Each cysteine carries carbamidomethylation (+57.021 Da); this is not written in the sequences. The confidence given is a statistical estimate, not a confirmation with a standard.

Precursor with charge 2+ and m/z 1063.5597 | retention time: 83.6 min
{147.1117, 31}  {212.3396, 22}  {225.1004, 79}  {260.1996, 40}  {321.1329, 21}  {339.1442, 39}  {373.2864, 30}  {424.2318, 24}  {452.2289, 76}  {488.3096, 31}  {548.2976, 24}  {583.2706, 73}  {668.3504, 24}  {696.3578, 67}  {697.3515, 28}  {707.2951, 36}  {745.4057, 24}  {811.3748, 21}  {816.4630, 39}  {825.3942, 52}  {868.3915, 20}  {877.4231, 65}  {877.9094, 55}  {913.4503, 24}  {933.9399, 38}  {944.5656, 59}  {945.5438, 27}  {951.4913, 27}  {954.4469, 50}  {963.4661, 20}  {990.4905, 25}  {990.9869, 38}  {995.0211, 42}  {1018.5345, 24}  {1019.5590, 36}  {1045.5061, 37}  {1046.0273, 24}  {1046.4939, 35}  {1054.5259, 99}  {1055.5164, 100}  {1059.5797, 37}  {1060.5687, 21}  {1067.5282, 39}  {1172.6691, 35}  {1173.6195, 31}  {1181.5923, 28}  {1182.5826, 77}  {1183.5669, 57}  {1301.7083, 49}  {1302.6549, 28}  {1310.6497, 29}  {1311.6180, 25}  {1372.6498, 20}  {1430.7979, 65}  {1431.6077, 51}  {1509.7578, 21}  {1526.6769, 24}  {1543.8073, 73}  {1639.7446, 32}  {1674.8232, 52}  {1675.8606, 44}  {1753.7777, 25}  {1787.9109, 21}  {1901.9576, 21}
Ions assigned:
- y1, 147.1117
- y2, 260.1996
- y3, 373.2864
- y4, 488.3096
- y6, 745.4057
- y7, 816.4630
- y8, 944.5656
- y9, 1059.5797
- y10, 1172.6691
- y11, 1301.7083
- y13, 1543.8073
- y15, 1787.9109
- y16, 1901.9576
- y16^2, 951.4913
- y17^2, 995.0211
- b2, 225.1004
- b3, 339.1442
- b4, 452.2289
- b5, 583.2706
- b6, 696.3578
- b7, 825.3942
- b8, 954.4469
- b9, 1067.5282
- b11, 1310.6497
- b13, 1509.7578
- b15, 1753.7777
- b15^2, 877.4231
- b16^2, 933.9399
- b17^2, 990.4905
- b3-18, 321.1329
- b14-17^2, 811.3748
- b15-18^2, 868.3915
- a4, 424.2318
- precursor-18^2, 1054.5259
- b17^2 iso1, 990.9869
Match: HSNLMLEELDKAQEDILK
Probability: 98%
PTMs: none
Chemical formula: C91H152N24O32S
Calculated mass: 2125.0725 Da
Precursor mass error: +15.2 ppm
Explained intensity: 58%
Bond coverage: 17 of 17
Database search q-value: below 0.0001
Protein: Band 4.1-like protein 2 (EPB41L2, O43491)
Protein positions: 626-643
Organism: Homo sapiens
Observed mass: 2125.105 Da
Residues whose order the peaks leave open: none

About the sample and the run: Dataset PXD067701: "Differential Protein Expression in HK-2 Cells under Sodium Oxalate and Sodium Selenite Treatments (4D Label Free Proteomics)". The sample originates from Homo sapiens. Sample conditions: strain: HK-2; material: cells. The proteins underwent trypsin digestion. The measurements used Q Exactive as the mass spectrometer and HCD for fragmentation.